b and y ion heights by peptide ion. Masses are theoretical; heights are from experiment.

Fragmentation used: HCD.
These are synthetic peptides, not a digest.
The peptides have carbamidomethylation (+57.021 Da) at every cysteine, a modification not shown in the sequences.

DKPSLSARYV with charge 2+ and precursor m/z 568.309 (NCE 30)
1) 118.086=1 y_1
2) 244.129=23 b_2
3) 281.150=1 y_2
4) 341.182=2 b_3
5) 354.706=1 y_6^2
6) 428.238=1 b_8^2
7) 437.251=1 y_3
8) 446.748=74 y_8^2
9) 508.288=4 y_4
10) 509.769=2 b_9^2
11) 510.795=12 y_9^2
12) 541.298=1 b_5
13) 595.320=18 y_5
14) 628.330=1 b_6
15) 708.404=12 y_6
16) 795.436=19 y_7
17) 855.468=1 b_8
18) 892.489=100 y_8
19) 1018.532=1 b_9

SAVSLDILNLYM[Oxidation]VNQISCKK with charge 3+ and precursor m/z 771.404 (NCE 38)
1) 147.113=20 y_1
2) 159.076=100 b_2
3) 258.145=39 b_3
4) 275.208=17 y_2
5) 345.177=17 b_4
6) 435.238=17 y_3
7) 439.232=8 y_7^2
8) 522.270=59 y_4
9) 562.284=5 y_9^2
10) 635.354=26 y_5
11) 643.815=12 y_10^2
12) 700.357=7 y_11^2
13) 757.379=9 y_12^2
14) 763.413=12 y_6
15) 877.456=38 y_7
16) 976.524=24 y_8
17) 1123.560=17 y_9
18) 1286.623=23 y_10
19) 1399.707=9 y_11
20) 1513.750=11 y_12

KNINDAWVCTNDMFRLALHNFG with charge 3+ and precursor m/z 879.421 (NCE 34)
1) 223.108=32 y_2
2) 243.145=47 b_2
3) 337.151=22 y_3
4) 356.229=54 b_3
5) 421.711=6 b_7^2
6) 470.272=13 b_4
7) 471.246=8 b_8^2
8) 474.210=78 y_4
9) 585.299=43 b_5
10) 587.294=22 y_5
11) 603.316=12 y_10^2
12) 656.336=43 b_6
13) 658.331=14 y_6
14) 768.375=14 y_13^2
15) 842.416=48 b_7
16) 848.390=28 y_14^2
17) 897.924=16 y_15^2
18) 927.516=14 y_8
19) 933.425=10 b_15^2
20) 941.484=31 b_8
21) 990.964=16 y_16^2
22) 1025.485=47 b_17^2
23) 1026.483=26 y_17^2
24) 1082.027=100 b_18^2
25) 1083.996=9 y_18^2
26) 1141.017=11 y_19^2
27) 1150.557=17 b_19^2
28) 1197.560=11 y_20^2
29) 1202.562=8 b_10
30) 1205.625=9 y_10

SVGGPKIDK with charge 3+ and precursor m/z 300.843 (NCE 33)
1) 147.113=100 y_1
2) 187.108=18 b_2
3) 244.129=17 b_3
4) 252.163=6 y_4^2
5) 262.140=76 y_2
6) 300.689=43 y_5^2
7) 301.151=9 b_4
8) 320.195=6 b_7^2
9) 329.200=24 y_6^2
10) 357.711=31 y_7^2
11) 375.224=51 y_3
12) 503.319=46 y_4
13) 600.372=28 y_5
14) 714.414=17 y_7

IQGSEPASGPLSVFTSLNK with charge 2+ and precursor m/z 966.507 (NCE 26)
1) 147.113=3 y_1
2) 242.150=35 b_2
3) 261.156=9 y_2
4) 299.171=10 b_3
5) 374.240=5 y_3
6) 386.203=9 b_4
7) 461.272=12 y_4
8) 515.246=54 b_5
9) 562.320=12 y_5
10) 612.299=1 b_6
11) 683.336=12 b_7
12) 709.388=65 y_6
13) 770.368=12 b_8
14) 773.909=6 y_15^2
15) 808.456=9 y_7
16) 827.389=8 b_9
17) 845.936=23 y_17^2
18) 895.488=11 y_8
19) 909.965=14 y_18^2
20) 1037.526=4 b_11
21) 1105.625=17 y_10
22) 1124.558=2 b_12
23) 1162.647=30 y_11
24) 1223.627=6 b_13
25) 1249.679=21 y_12
26) 1320.716=6 y_13
27) 1370.695=3 b_14
28) 1417.769=100 y_14
29) 1471.743=2 b_15
30) 1546.811=6 y_15
31) 1633.843=1 y_16
32) 1671.859=1 b_17
33) 1690.865=11 y_17

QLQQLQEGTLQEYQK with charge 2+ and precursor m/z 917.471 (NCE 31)
1) 147.113=16 y_1
2) 242.150=67 b_2
3) 275.171=25 y_2
4) 370.208=85 b_3
5) 438.235=53 y_3
6) 498.267=27 b_4
7) 567.277=43 y_4
8) 611.351=8 b_5
9) 695.336=48 y_5
10) 808.420=30 y_6
11) 909.468=19 y_7
12) 966.489=100 y_8
13) 1095.532=79 y_9
14) 1223.590=61 y_10
15) 1336.674=58 y_11
16) 1464.733=27 y_12
17) 1592.792=12 y_13

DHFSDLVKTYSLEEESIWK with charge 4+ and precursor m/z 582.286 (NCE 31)
1) 147.113=61 y_1
2) 253.093=70 b_2
3) 267.158=7 y_4^2
4) 333.192=100 y_2
5) 358.156=7 b_6^2
6) 400.162=21 b_3
7) 446.276=10 y_3
8) 533.308=65 y_4
9) 602.221=26 b_5
10) 603.793=11 b_10^2
11) 647.309=35 b_11^2
12) 662.351=57 y_5
13) 703.851=12 b_12^2
14) 715.305=44 b_6
15) 768.372=15 b_13^2
16) 791.393=78 y_6
17) 814.373=98 b_7
18) 920.436=49 y_7
19) 1043.516=9 b_9